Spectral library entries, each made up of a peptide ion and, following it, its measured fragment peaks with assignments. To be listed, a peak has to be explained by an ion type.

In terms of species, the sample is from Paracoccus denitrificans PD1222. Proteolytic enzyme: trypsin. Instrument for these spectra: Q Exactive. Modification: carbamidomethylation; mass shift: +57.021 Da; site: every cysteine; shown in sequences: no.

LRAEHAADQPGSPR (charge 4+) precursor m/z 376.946
m_z=110.072 | h=18 | annotation=imm. H
m_z=112.087 | h=4 | annotation=imm. R-17
m_z=115.087 | h=6 | annotation=int(AA-28)
m_z=127.087 | h=2 | annotation=b2-17^2
m_z=136.590 | h=8 | annotation=y2^2
m_z=143.082 | h=5 | annotation=int(AA)
m_z=155.082 | h=4 | annotation=int(PG)
m_z=158.092 | h=5 | annotation=y1-17
m_z=175.119 | h=40 | annotation=y1
m_z=187.072 | h=4 | annotation=int(AD)
m_z=224.103 | h=3 | annotation=int(PGS-18)
m_z=242.114 | h=2 | annotation=int(PGS)
m_z=244.093 | h=4 | annotation=int(DQ)
m_z=248.137 | h=11 | annotation=y5-18^2
m_z=253.166 | h=4 | annotation=b2-17
m_z=254.161 | h=3 | annotation=y2-18
m_z=255.145 | h=21 | annotation=y2-17
m_z=257.143 | h=35 | annotation=y5^2
m_z=258.109 | h=5 | annotation=int(AAD)
m_z=270.192 | h=3 | annotation=b2
m_z=272.172 | h=62 | annotation=y2
m_z=295.165 | h=3 | annotation=b5-18^2
m_z=304.169 | h=79 | annotation=b5^2
m_z=339.688 | h=60 | annotation=b6^2
m_z=359.204 | h=36 | annotation=y3
m_z=375.207 | h=31 | annotation=b7^2
m_z=398.215 | h=37 | annotation=y4-18
m_z=416.225 | h=81 | annotation=y4
m_z=423.713 | h=6 | annotation=b8-18^2
m_z=432.720 | h=100 | annotation=b8^2
m_z=442.279 | h=3 | annotation=a4
m_z=470.273 | h=17 | annotation=b4
m_z=487.743 | h=3 | annotation=b9-18^2
m_z=488.236 | h=29 | annotation=b9-17^2
m_z=495.270 | h=8 | annotation=y5-18
m_z=496.749 | h=25 | annotation=b9^2
m_z=513.279 | h=25 | annotation=y5
m_z=565.274 | h=6 | annotation=b11-17^2
m_z=579.335 | h=3 | annotation=a5
m_z=607.332 | h=26 | annotation=b5
m_z=650.374 | h=3 | annotation=a6
m_z=678.369 | h=7 | annotation=b6
m_z=749.407 | h=5 | annotation=b7
m_z=864.434 | h=13 | annotation=b8
Estimated probability: 99%

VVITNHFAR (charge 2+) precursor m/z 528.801
m_z=86.097 | h=60 | annotation=imm. L/I
m_z=87.056 | h=9 | annotation=imm. N
m_z=110.072 | h=8 | annotation=imm. H
m_z=112.087 | h=3 | annotation=imm. R-17
m_z=120.081 | h=5 | annotation=imm. F
m_z=158.092 | h=4 | annotation=y1-17
m_z=171.149 | h=100 | annotation=a2
m_z=175.119 | h=30 | annotation=y1
m_z=185.165 | h=10 | annotation=int(VI-28)
m_z=187.144 | h=5 | annotation=int(IT-28)
m_z=199.144 | h=66 | annotation=b2
m_z=213.160 | h=4 | annotation=int(VI)
m_z=215.139 | h=6 | annotation=int(IT)
m_z=246.156 | h=12 | annotation=y2
m_z=265.645 | h=3 | annotation=y4^2
m_z=312.229 | h=4 | annotation=b3
m_z=322.668 | h=7 | annotation=y5^2
m_z=364.679 | h=4 | annotation=y6-17^2
m_z=373.191 | h=17 | annotation=y6^2
m_z=393.224 | h=10 | annotation=y3
m_z=421.221 | h=3 | annotation=y7-17^2
m_z=429.733 | h=23 | annotation=y7^2
m_z=479.268 | h=11 | annotation=y8^2
m_z=644.326 | h=21 | annotation=y5
m_z=728.350 | h=5 | annotation=y6-17
m_z=745.375 | h=52 | annotation=y6
m_z=841.433 | h=5 | annotation=y7-17
m_z=858.459 | h=62 | annotation=y7
m_z=957.527 | h=6 | annotation=y8
Estimated probability: 99%

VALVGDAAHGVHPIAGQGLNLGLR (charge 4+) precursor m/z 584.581
m_z=171.113 | h=100 | annotation=b2
m_z=175.119 | h=32 | annotation=y1
m_z=183.150 | h=42 | annotation=int(PI-28)
m_z=185.129 | h=37 | annotation=int(AL)
m_z=185.165 | h=71 | annotation=int(LV-28)
m_z=186.088 | h=5 | annotation=int(GQ)
m_z=211.145 | h=18 | annotation=int(PI)
m_z=213.160 | h=25 | annotation=int(LV)
m_z=272.122 | h=10 | annotation=int(VGD)
m_z=282.182 | h=6 | annotation=int(PIA)
m_z=284.197 | h=45 | annotation=b3
m_z=288.202 | h=5 | annotation=y2
m_z=294.156 | h=8 | annotation=int(HGV)
m_z=343.163 | h=9 | annotation=int(VGDA)
m_z=345.226 | h=46 | annotation=y3
m_z=458.310 | h=30 | annotation=y4
m_z=572.352 | h=86 | annotation=y5
m_z=604.857 | h=16 | annotation=y12^2
m_z=605.363 | h=17 | annotation=y12^2 iso1
m_z=651.688 | h=9 | annotation=y20^3
m_z=684.708 | h=9 | annotation=y21^3
m_z=685.043 | h=14 | annotation=y21^3 iso1
m_z=685.440 | h=5 | annotation=y6
m_z=722.399 | h=5 | annotation=y22^3
m_z=742.456 | h=41 | annotation=y7
m_z=751.424 | h=5 | annotation=y15^2
m_z=819.965 | h=14 | annotation=y16^2
m_z=820.465 | h=21 | annotation=y16^2 iso1
m_z=825.939 | h=13 | annotation=b18^2
m_z=870.506 | h=10 | annotation=y8
m_z=891.000 | h=5 | annotation=y18^2
m_z=927.537 | h=41 | annotation=y9
m_z=948.510 | h=5 | annotation=y19^2
m_z=977.023 | h=45 | annotation=y20^2
m_z=981.548 | h=9 | annotation=y10-17
m_z=998.576 | h=85 | annotation=y10
m_z=1026.547 | h=16 | annotation=y21^2
m_z=1208.715 | h=44 | annotation=y12
m_z=1345.772 | h=12 | annotation=y13
Estimated probability: 99%